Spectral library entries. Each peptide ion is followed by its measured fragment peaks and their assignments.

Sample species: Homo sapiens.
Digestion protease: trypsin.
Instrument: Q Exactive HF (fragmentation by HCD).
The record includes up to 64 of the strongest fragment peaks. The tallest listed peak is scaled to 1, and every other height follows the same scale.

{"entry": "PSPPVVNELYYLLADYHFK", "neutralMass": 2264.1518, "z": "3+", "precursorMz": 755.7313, "peaks": [[120.0812,0.232,"Imm-F"],[129.0661,0.103],[129.1024,0.192,"y1-H2O"],[130.0654,0.083],[130.0864,0.111,"y1-NH3"],[135.0805,0.085],[136.0759,1.000,"Imm-Y"],[147.1131,0.160,"y1"],[155.1177,0.062],[157.0973,0.118,"a2"],[157.1336,0.081,"int. LA-CO"],[159.0918,0.182],[163.1118,0.168],[167.0816,0.081,"b2-H2O"],[169.1333,0.119,"int. PV-CO"],[173.1284,0.089],[175.1198,0.140],[183.1493,0.066],[185.0923,0.094,"b2"],[185.1283,0.085,"int. LA"],[197.1288,0.125,"int. PV"],[199.1807,0.129,"int. LL-CO"],[201.1237,0.093],[203.1218,0.113],[217.1383,0.080],[227.1752,0.079,"int. LL"],[228.1346,0.081],[231.1163,0.145],[244.0922,0.144,"int. NE"],[245.1310,0.063],[249.1595,0.122],[285.1335,0.104,"int. HF"],[294.1813,0.262,"y2"],[301.1287,0.117,"int. YH"],[310.1586,0.122],[325.1157,0.084],[393.2503,0.197,"int. PPVV"],[400.2306,0.065],[405.1762,0.068],[410.7136,0.064],[416.1560,0.066,"int. DYH"],[431.2410,0.161,"y3"],[478.2680,0.112,"b5"],[486.2263,0.078],[498.3031,0.063],[507.2908,0.062,"int. PPVVN"],[560.2736,0.098],[577.3370,0.094,"b6"],[594.3051,0.172,"y4"],[595.2988,0.062],[619.3085,0.064],[636.3375,0.155,"int. PPVVNE"],[653.3718,0.060],[709.3263,0.108,"y5"],[749.4236,0.132],[780.3663,0.194,"y6"],[820.4189,0.120,"b8"],[893.4568,0.206,"y7"],[912.4896,0.101],[933.4979,0.086,"b9"],[958.5006,0.121],[1006.5429,0.121,"y8"],[1007.5322,0.068],[1169.5874,0.061,"y9"]]}
How sure: 90%